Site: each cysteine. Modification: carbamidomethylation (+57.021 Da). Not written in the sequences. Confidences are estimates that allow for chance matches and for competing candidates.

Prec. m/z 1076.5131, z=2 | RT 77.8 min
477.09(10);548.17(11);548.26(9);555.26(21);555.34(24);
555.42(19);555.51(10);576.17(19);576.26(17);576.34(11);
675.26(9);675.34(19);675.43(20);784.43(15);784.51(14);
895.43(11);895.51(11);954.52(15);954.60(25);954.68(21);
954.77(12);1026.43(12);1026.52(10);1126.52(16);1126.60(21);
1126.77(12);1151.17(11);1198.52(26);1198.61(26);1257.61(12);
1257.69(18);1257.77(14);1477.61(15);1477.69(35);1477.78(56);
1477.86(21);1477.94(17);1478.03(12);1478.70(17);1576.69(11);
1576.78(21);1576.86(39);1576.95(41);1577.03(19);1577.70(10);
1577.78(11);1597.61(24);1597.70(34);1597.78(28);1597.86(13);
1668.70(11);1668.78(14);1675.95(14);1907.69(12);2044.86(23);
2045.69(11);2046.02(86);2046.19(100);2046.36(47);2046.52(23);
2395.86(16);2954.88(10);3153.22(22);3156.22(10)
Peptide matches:
#1 (pyro)-QNNHVVGYMGDGINDAPVLR - 0.90
Modified residues: cyclisation to pyroglutamate on the N-terminus | Molecular formula: C92H142N28O30S | Intensity explained: 28% | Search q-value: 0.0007 | Protein match: Magnesium-transporting ATPase, P-type 1 (mgtA, A0AAE2EIL2) | Position in protein: 659-678 | Order not shown by the fragments: Q1-H4, G7-Y8, G10-D11, G12-I13, N14-D15, P17-R20
Assignments:
477.09,b4+
548.17,a5+
555.34,y5+
576.17,b5+
675.43,b6+
784.43,y7+
895.43,b8+
954.60,y9+
1026.43,b9+
1126.60,y11+
1198.61,b11+
1257.69,y12+
1477.78,y14+
1576.95,y15+
1597.70,b15+
1668.78,b16+
1675.95,y16+

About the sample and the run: Organisms in this study: Mycoplasmoides genitalium G37 and Mycoplasma mycoides subsp. capri str. GM12. Proteins were subjected to digestion with trypsin. Instrument = LTQ Orbitrap Velos Pro. The fragment scans are low resolution (about ±0.5 m/z).